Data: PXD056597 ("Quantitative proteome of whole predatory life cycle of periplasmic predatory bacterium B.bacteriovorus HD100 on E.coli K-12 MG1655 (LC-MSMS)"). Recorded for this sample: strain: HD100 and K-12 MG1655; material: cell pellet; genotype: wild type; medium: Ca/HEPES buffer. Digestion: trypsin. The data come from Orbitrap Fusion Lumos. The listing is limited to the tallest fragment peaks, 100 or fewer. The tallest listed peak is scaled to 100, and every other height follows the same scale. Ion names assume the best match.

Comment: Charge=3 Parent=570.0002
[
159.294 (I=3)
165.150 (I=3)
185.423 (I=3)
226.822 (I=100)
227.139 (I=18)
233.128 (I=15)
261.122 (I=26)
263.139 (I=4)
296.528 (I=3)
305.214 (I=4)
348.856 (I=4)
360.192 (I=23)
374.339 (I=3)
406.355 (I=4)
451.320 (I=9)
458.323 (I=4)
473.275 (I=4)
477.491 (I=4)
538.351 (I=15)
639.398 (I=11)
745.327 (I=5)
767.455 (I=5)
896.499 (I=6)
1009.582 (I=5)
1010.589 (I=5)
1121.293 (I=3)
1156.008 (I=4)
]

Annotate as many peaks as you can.
451.320  y1
538.351  y2
639.398  y3
767.455  y4
896.499  y5
1009.582  y6
227.139  b2
360.192  int. PYV
473.275  int. IPYV
305.214  whole tag
1010.589  y6+i

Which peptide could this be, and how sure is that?
[Acetyl]-ALIPYVIEQTSK[TMTpro], 99%

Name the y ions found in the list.
y1, y2, y3, y4, y5 and y6.

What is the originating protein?
ATP-dependent Clp protease proteolytic subunit (clpP, Q6MH11), residues 13 to 24.